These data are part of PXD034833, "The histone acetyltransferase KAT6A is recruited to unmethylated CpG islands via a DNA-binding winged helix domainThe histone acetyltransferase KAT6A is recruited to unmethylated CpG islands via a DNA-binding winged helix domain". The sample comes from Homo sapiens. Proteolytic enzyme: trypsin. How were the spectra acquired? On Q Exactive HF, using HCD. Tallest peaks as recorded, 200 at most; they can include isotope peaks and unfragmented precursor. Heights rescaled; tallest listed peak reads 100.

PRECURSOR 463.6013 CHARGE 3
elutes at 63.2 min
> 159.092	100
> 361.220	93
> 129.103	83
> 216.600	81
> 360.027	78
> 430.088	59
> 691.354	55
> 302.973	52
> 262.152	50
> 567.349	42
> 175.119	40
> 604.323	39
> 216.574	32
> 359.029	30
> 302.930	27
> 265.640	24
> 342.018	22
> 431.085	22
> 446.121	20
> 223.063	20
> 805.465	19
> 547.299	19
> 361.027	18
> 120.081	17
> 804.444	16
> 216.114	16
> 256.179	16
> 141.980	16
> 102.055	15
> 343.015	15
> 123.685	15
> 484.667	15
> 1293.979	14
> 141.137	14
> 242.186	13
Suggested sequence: ETLKLISGWVSR, 0.99
Formula: C63H105N17O18
Calculated mass: 1387.7823 Da
Precursor mass error: -0.2 ppm
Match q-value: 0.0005
Neutral mass: 1387.782 Da
Ion assignments: 102.06 [a1]; 159.09 [Imm-W]; 175.12 [y1]; 242.19 [int LK]; 262.15 [y2]; 265.64 [y4-NH3 2+]; 361.22 [y3]; 547.30 [y4]; 567.35 [b5-H2O]; 604.32 [y5]; 691.35 [y6]; 804.44 [y7]